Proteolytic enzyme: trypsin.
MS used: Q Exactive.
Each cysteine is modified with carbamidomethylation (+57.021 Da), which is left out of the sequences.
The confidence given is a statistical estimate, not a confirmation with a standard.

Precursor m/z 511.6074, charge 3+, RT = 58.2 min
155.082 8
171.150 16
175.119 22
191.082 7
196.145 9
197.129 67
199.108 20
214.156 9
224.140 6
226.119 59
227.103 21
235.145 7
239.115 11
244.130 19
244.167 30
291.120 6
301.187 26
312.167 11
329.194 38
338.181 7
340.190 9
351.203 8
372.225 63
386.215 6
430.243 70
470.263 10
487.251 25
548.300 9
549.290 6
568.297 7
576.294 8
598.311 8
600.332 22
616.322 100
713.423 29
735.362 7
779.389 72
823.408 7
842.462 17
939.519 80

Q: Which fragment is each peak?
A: 214.16 a2, 224.14 b2-H2O, 226.12 internal AGP, 244.13 y5 2+, 244.17 y2, 301.19 y3, 338.18 b3-H2O, 340.19 internal PEL, 372.23 y4, 470.26 y9 2+, 487.25 y5, 568.30 internal PELLD, 576.29 b5-H2O, 600.33 y6, 713.42 y7, 842.46 y8, 939.52 y9

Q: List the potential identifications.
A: QLNTHPELLDAGPK
Assignment confidence: 0.99
Not ruled out: nothing close

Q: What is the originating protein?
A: SEC63 domain-containing protein (THAPSDRAFT_25508, B8LDK4, Thalassiosira pseudonana), residues 231 to 244.

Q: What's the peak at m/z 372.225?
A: m/z 372.225 is assigned as y4, that is, the last 4 residues (AGPK), charge 1+.

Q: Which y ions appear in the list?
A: y2, y3, y4, y5, y6, y7, y8 and y9.

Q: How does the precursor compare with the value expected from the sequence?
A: Theory gives m/z 511.6071; the error is then +0.6 ppm.